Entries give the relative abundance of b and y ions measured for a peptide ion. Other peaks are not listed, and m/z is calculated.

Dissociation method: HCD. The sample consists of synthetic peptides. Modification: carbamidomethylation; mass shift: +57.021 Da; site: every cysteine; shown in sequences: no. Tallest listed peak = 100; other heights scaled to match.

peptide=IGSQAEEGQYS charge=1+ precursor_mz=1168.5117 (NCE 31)
171.113 17 b2
258.145 20 b3
269.113 24 y2
386.203 78 b4
457.241 96 b5
586.283 89 b6
712.278 23 y6
715.326 87 b7
772.347 50 b8
783.316 24 y7
900.406 100 b9
1063.469 40 b10

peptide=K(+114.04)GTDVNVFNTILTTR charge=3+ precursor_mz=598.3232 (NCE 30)
175.119 7 y1
276.167 5 y2
300.167 10 b2
365.180 15 b6^2+
377.214 29 y3
401.214 9 b3
414.714 10 b7^2+
488.248 3 b8^2+
490.298 85 y4
516.241 11 b4
545.270 3 b9^2+
595.794 16 b10^2+
603.382 46 y5
615.310 35 b5
704.430 54 y6
729.353 100 b6
818.473 88 y7
828.421 80 b7
965.541 46 y8
975.489 17 b8
1064.610 3 y9
1089.532 10 b9
1190.580 5 b10

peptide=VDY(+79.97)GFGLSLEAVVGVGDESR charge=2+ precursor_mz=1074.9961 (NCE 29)
175.119 9 y1
262.151 8 y2
391.194 8 y3
458.132 21 b3
515.154 18 b4
563.242 71 y5
719.332 100 y7
818.400 90 y8
832.328 11 b7
917.469 42 y9
988.506 66 y10
1117.548 56 y11
1230.632 30 y12
1232.523 12 b11
1317.664 93 y13
1331.592 11 b12
1430.749 9 y14
1487.770 40 y15
1634.838 8 y16